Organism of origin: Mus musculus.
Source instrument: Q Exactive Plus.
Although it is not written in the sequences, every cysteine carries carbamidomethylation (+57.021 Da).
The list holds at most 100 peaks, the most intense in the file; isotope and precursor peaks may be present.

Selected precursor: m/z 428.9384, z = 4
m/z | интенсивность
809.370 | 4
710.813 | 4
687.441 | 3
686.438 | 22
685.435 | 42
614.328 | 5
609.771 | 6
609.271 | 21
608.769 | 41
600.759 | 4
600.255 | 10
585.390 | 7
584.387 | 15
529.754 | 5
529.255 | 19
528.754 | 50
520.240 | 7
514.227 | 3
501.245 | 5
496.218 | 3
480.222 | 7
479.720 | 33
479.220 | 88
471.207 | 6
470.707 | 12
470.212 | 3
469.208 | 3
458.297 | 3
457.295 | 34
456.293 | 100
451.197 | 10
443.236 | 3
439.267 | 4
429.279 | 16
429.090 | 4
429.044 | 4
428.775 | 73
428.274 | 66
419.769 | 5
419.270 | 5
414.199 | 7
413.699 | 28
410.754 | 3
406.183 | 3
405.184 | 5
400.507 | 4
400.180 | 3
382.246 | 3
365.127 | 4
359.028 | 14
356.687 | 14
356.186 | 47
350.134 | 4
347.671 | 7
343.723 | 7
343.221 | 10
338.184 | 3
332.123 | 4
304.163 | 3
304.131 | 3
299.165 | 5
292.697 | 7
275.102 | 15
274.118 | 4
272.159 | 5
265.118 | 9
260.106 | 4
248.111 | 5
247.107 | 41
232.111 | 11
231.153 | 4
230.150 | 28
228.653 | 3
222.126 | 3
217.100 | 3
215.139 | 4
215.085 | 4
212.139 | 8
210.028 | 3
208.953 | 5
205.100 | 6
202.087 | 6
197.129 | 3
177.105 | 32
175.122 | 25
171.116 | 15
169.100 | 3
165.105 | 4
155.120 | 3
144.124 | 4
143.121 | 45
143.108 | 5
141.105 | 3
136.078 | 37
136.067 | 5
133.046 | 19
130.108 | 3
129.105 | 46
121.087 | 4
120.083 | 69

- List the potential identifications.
  EYGFCVMDNHRER
Probability correct: 99%

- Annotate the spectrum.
  y1 +R = 175.12 | y2 +E = 304.16 | y4++ +HR = 299.17 | y5++ +N = 356.19 | y6++ +D = 413.70 | y7++ +M = 479.22 | y8++ +V = 528.75 | y9++ +C = 608.77 | y11++ +GF = 710.81 | b3 +EYG = 350.13 | y3-NH3 = 443.24 | y3-NH3++ = 222.13 | y5-NH3++ = 347.67 | y6-NH3 = 809.37 | y6-NH3++ = 405.18 | y7-H2O++ = 470.21 | y7-NH3++ = 470.71 | y8-NH3++ = 520.24 | y9-NH3++ = 600.26 | b2-H2O = 275.10 | b3-H2O = 332.12 | a2 = 265.12 | internal-GF-CO = 177.11 | internal-GF = 205.10 | internal-CV-CO = 232.11 | internal-CV = 260.11 | internal-GFC = 365.13 | imm(F) = 120.08 | imm(C(cam)) = 133.05 | imm(Y) = 136.08 | imm(F) iso1 = 121.09 | y5++ iso1 = 356.69 | y6++ iso1 = 414.20 | y7-NH3++ iso1 = 471.21 | y7++ iso1 = 479.72 | y7++ iso2 = 480.22 | y8++ iso1 = 529.26 | y8++ iso2 = 529.75 | y9-NH3++ iso1 = 600.76 | y9++ iso1 = 609.27 | y9++ iso2 = 609.77

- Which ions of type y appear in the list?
  y1, y2, y4, y5, y6, y7, y8, y9 and y11.

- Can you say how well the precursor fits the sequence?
  By calculation the m/z is 428.9372, which means an error of +2.9 ppm.

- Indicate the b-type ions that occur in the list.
  b3.

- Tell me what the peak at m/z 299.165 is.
  The peak at m/z 299.165 is y4++: the last 4 residues (HRER), charge 2+.